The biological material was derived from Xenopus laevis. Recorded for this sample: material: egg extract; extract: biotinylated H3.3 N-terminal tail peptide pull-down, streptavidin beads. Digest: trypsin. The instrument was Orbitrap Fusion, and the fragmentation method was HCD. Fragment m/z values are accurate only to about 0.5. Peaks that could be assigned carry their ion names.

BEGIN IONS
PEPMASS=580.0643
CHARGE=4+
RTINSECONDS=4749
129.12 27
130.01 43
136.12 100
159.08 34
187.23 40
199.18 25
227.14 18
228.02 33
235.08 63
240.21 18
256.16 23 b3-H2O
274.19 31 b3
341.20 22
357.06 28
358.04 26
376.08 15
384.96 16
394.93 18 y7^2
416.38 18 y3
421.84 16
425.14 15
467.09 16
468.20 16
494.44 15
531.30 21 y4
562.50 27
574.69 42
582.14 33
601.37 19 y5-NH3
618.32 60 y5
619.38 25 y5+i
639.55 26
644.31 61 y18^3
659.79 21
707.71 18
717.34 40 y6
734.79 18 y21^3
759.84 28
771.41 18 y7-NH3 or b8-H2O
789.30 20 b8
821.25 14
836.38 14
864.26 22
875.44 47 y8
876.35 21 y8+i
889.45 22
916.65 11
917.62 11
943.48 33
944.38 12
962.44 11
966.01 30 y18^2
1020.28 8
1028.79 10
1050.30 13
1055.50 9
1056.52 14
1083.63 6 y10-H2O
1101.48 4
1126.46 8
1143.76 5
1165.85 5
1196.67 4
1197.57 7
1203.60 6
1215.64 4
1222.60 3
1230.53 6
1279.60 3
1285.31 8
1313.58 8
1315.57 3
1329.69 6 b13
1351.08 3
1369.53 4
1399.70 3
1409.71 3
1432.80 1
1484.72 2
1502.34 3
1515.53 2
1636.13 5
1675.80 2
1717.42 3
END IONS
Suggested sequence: DGTIGEDTIRASLISAVSDKLR
Probability correct: 0.99
Mods: none
Molecular formula: C97H169N29O36
Precursor error: -0.2 ppm
Matched intensity: 31%
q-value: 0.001
Order taken from the database: G2-T3, G5-T8, I9-L13, K20-R22